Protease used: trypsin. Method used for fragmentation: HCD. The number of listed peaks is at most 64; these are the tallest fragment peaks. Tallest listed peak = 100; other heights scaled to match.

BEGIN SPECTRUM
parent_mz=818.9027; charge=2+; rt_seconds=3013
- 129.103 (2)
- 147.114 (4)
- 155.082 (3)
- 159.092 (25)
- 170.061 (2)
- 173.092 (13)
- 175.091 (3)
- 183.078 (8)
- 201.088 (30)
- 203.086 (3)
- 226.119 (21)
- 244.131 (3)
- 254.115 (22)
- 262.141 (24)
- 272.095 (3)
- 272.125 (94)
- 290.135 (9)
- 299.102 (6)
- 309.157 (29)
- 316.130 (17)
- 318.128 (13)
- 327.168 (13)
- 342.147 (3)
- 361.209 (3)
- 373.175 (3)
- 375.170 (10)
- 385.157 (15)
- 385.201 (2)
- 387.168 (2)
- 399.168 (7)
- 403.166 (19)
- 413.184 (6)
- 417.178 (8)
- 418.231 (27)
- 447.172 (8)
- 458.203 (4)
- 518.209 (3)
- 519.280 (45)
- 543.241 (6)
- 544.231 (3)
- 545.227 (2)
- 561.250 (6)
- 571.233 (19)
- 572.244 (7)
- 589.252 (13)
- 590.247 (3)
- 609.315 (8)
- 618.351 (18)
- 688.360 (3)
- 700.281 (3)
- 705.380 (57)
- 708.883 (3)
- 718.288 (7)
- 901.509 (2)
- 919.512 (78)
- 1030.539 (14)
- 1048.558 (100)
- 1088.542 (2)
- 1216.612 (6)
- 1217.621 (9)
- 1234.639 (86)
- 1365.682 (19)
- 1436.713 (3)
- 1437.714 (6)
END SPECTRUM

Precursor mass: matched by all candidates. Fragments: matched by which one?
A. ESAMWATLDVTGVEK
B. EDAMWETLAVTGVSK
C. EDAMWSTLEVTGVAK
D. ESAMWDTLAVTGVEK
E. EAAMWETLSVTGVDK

(E)
How many b and y ions does each candidate match? 1 for A, 1 for B, 1 for C, 1 for D and 17 for E.

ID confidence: high
Fragment assignments: 147.114 is y1, 262.141 is y2, 361.209 is y3, 418.231 is y4, 519.280 is y5, 618.351 is y6, 705.380 is y7, 919.512 is y9, 1048.558 is y10, 1234.639 is y11, 1365.682 is y12, 1436.713 is y13, 201.088 is b2, 272.125 is b3, 403.166 is b4, 589.252 is b5, 718.288 is b6, 129.103 is y1-H2O, 688.360 is y7-NH3, 901.509 is y9-H2O, 1030.539 is y10-H2O, 1217.621 is y11-NH3, 609.315 is y11-NH3++, 183.078 is b2-H2O, 254.115 is b3-H2O, 385.157 is b4-H2O, 571.233 is b5-H2O, 700.281 is b6-H2O, 173.092 is a2, 244.131 is a3, 375.170 is a4, 561.250 is a5, 175.091 is internal AM-CO, 203.086 is internal AM, 290.135 is internal MW-CO, 316.130 is internal WE, 318.128 is internal MW, 373.175 is internal TGVD, 399.168 is internal WET-H2O, 417.178 is internal WET, 447.172 is internal MWE, 518.209 is internal AMWE, 159.092 is immonium W